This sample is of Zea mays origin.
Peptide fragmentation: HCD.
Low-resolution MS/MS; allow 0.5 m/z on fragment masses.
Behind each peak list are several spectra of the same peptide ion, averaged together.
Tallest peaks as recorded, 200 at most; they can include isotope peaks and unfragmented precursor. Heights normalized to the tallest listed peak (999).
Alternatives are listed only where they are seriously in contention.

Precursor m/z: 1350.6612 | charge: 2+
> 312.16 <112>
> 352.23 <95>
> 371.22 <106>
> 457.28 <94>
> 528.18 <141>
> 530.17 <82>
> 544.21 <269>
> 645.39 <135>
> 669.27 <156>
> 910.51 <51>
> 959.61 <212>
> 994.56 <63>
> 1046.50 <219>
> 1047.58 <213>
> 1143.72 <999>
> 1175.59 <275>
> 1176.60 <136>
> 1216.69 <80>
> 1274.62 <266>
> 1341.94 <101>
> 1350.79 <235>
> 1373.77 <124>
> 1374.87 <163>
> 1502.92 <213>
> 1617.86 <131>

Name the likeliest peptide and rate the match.
DIWPSNQEIDEVVESSVQTHLFK (confidence 0.99)

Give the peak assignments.
544.21 [y4] | 645.39 [y5] | 959.61 [y8] | 994.56 [y17++] | 1046.50 [y9] | 1143.72 [y20++] | 1175.59 [y10] | 1176.60 [y10 isotope] | 1274.62 [y11] | 1341.94 [p-H2O++] | 1373.77 [y12] | 1502.92 [y13] | 1617.86 [y14]

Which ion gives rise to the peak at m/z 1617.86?
The ion observed at m/z 1617.86 is y14. It represents the last 14 residues (DEVVESSVQTHLFK), charge 1+.

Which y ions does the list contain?
y4, y5, y8, y9, y10, y11, y12, y13, y14, y17 and y20.

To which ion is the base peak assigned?
m/z: 1143.72 | Ion: y20++ | Description: the last 20 residues (PSNQEIDEVVESSVQTHLFK), charge 2+